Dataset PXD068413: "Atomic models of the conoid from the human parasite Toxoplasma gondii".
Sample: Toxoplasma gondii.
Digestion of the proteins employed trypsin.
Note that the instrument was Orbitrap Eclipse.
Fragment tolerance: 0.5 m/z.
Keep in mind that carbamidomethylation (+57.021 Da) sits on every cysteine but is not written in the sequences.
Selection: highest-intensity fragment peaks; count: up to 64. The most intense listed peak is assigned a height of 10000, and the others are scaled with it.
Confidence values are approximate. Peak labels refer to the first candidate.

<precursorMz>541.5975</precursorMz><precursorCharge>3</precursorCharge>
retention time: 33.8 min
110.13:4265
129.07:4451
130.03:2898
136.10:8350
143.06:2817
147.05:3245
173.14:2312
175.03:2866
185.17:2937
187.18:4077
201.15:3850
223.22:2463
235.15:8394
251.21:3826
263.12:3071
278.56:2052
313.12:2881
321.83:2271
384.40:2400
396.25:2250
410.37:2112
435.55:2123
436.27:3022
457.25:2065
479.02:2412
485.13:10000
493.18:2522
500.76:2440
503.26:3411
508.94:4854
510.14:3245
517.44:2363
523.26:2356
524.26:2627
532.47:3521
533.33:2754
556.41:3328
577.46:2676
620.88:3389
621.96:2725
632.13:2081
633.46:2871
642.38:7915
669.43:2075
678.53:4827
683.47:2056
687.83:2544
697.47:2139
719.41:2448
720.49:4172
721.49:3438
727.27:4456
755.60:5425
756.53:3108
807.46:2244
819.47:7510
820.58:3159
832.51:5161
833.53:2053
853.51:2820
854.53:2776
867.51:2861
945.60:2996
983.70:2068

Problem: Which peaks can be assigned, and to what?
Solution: imm. H (110.13), a2 (143.06), y1 (175.03), y5 2+ (321.83), y13 3+ (485.13), b6-H2O (493.18), y14 3+ (508.94), y11 2+ (620.88), y5 (642.38), y12-H2O 2+ (669.43), y12 2+ (678.53), y13 2+ (727.27), y6 (755.60), y6 isotope (756.53)

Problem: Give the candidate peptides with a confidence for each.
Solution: VAPDGAEEVLSHQDR
Estimated confidence: almost certain, 99%

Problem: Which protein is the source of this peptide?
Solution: Cwf18 pre-mRNA splicing factor protein (TGME49_279430, A0A125YTW8), residues 116 to 130.

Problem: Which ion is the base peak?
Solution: The ion y13 3+ gives the peak at m/z 485.13; it corresponds to the last 13 residues (PDGAEEVLSHQDR), charge 3+.